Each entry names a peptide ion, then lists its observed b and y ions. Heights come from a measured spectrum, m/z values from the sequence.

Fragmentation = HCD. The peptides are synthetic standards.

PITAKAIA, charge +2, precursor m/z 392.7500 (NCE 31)
203.139 31 y2
211.144 100 b2
256.166 5 b5 2+
291.684 21 b6 2+
312.192 40 b3
344.224 7 y7 2+
348.226 8 b7 2+
383.229 32 b4
402.271 54 y4
473.308 26 y5
511.324 22 b5
574.356 71 y6
582.361 49 b6
687.440 24 y7

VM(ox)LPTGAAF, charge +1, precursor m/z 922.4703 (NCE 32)
166.086 16 y1
237.123 8 y2
247.111 46 b2
360.195 22 b3
365.182 3 y4
457.248 2 b4
466.230 4 y5
558.296 2 b5
563.282 100 y6
615.317 4 b6
676.366 33 y7
686.354 15 b7
757.391 11 b8

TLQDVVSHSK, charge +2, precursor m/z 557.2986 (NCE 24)
147.113 2 y1
215.139 2 b2
234.145 2 y2
371.204 2 y3
450.233 3 y8 2+
458.236 1 y4
557.304 100 y5
771.400 3 y7
880.452 2 b8
899.458 4 y8

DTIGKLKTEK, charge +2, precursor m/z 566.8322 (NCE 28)
147.113 71 y1
217.082 23 b2
258.145 15 b5 2+
377.203 15 y3
387.187 9 b4
458.795 41 y8 2+
505.298 17 y4
509.319 42 y9 2+
618.382 25 y5
746.477 17 y6
756.461 12 b7
803.499 100 y7
916.583 36 y8
986.552 42 b9

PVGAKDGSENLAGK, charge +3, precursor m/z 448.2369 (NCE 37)
147.113 34 y1
197.128 29 b2
204.134 100 y2
254.150 13 b3
275.171 75 y3
284.658 2 b6 2+
325.187 11 b4
388.255 22 y4
421.206 5 b9 2+
478.228 10 b10 2+
502.298 22 y5
509.762 28 y10 2+
545.280 6 y11 2+
568.309 3 b6
573.791 20 y12 2+
623.325 12 y13 2+
631.341 8 y6
712.362 3 b8
718.373 11 y7
775.394 41 y8
841.405 9 b9
890.421 64 y9
955.448 14 b10
1018.516 8 y10
1146.575 1 y12

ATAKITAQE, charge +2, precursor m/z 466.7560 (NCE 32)
148.060 100 y1
173.092 62 b2
276.119 16 y2
372.224 14 b4
485.308 48 b5
586.356 52 b6
657.393 50 b7
689.383 18 y6
760.420 33 y7

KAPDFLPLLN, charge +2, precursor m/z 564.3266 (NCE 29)
133.061 90 y1
200.139 3 b2
246.145 41 y2
336.689 4 b6 2+
359.229 1 y3
385.216 40 b7 2+
412.219 3 b4
441.758 8 b8 2+
456.282 33 y4
498.300 6 b9 2+
559.287 7 b5
569.366 7 y5
672.372 52 b6
769.424 4 b7
882.508 100 b8
928.514 2 y8
995.592 57 b9

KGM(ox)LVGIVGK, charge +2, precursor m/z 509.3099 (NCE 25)
147.113 27 y1
186.124 24 b2
204.134 100 y2
303.203 43 y3
333.159 6 b3
358.212 3 b7 2+
407.746 2 b8 2+
416.287 3 y4
416.752 2 y8 2+
436.257 2 b9 2+
445.262 2 y9 2+
446.243 6 b4
473.308 26 y5
545.312 19 b5
572.377 13 y6
602.333 10 b6
685.461 10 y7
715.417 48 b7
814.486 62 b8
832.496 7 y8
871.507 21 b9
889.518 71 y9